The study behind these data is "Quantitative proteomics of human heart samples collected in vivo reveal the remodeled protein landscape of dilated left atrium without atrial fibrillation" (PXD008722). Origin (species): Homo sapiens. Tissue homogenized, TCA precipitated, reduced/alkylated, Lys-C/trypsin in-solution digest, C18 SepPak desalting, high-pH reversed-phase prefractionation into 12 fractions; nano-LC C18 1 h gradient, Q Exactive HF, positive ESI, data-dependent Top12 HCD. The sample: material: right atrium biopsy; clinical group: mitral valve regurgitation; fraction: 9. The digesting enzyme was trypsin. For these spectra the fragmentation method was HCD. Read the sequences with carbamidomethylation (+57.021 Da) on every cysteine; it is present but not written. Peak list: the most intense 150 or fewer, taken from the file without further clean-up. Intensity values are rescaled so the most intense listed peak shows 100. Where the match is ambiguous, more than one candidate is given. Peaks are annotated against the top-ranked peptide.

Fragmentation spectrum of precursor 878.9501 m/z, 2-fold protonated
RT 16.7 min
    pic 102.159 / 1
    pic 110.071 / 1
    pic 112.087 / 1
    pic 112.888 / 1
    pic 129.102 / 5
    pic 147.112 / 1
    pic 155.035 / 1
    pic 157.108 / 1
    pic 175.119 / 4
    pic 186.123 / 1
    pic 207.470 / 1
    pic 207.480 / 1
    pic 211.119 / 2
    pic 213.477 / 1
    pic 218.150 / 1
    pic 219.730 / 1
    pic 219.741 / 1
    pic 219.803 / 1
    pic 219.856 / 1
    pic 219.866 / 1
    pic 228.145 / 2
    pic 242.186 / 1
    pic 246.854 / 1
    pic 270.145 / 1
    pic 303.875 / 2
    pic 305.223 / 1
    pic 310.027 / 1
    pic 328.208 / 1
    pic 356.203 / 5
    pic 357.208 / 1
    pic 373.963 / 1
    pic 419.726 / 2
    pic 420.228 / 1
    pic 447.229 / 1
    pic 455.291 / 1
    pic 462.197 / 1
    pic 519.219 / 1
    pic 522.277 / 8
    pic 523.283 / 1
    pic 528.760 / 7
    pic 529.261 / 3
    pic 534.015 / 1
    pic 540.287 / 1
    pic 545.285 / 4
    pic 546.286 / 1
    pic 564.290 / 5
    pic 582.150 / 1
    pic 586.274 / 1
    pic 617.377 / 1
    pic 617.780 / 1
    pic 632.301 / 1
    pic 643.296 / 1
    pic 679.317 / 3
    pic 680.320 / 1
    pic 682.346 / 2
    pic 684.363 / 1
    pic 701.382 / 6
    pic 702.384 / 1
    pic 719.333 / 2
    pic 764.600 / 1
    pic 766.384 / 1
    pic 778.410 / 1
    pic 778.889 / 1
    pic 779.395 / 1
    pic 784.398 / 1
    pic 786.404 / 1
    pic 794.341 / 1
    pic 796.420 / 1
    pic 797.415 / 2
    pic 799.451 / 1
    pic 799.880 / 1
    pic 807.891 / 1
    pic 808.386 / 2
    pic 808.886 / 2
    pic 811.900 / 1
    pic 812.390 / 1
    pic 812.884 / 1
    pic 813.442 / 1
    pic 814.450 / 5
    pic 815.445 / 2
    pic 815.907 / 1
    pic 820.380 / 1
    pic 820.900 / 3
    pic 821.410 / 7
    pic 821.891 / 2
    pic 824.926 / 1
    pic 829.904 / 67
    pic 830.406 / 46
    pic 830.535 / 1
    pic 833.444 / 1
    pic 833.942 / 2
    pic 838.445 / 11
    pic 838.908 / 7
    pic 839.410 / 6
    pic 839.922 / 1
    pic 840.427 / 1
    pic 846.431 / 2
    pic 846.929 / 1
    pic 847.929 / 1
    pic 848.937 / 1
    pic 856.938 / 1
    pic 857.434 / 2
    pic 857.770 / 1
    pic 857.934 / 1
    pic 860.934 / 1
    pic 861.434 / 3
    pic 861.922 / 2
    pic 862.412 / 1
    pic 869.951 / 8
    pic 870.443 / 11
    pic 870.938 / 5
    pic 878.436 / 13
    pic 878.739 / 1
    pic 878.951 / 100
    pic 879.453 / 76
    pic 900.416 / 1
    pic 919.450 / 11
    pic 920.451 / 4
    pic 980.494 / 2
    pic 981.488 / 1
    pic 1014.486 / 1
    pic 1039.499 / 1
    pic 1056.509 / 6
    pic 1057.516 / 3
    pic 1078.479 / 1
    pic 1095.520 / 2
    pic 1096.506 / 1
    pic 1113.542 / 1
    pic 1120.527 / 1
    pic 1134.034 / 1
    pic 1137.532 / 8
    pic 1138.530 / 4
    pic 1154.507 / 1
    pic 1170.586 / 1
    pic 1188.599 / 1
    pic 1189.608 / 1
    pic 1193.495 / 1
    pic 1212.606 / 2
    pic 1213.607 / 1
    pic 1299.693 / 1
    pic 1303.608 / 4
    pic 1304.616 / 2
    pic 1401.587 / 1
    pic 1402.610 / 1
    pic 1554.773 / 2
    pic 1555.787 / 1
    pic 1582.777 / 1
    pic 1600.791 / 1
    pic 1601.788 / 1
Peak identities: 175.12 = y1, 545.29 = y4, 838.45 = y6, 586.27 = y8²⁺, 778.89 = y12²⁺, 701.38 = b7, 919.45 = b8, 1056.51 = b9, 528.76 = b9²⁺, 1212.61 = b10, 1582.78 = b13, 157.11 = y1-H2O, 1154.51 = y8-NH3, 820.90 = y13-NH3²⁺, 270.15 = b3-H2O, 1554.77 = a13, 878.95 = p²⁺, 462.20 = int. KDW[Dioxidation], 519.22 = int. GKDW[Dioxidation], 110.07 = imm H, 112.09 = imm R-NH3, 529.26 = b9²⁺ M+1, 546.29 = y4 M+1, 702.38 = b7 M+1, 779.40 = y12²⁺ M+1, 879.45 = p²⁺ M+1, 920.45 = b8 M+1, 1057.52 = b9 M+1, 1213.61 = b10 M+1, 1555.79 = a13 M+1
Putative IDs:
#1 VTSLGKDW[Dioxidation]HRPCLR	toss-up, 40%
Precursor neutral mass: 1755.886 Da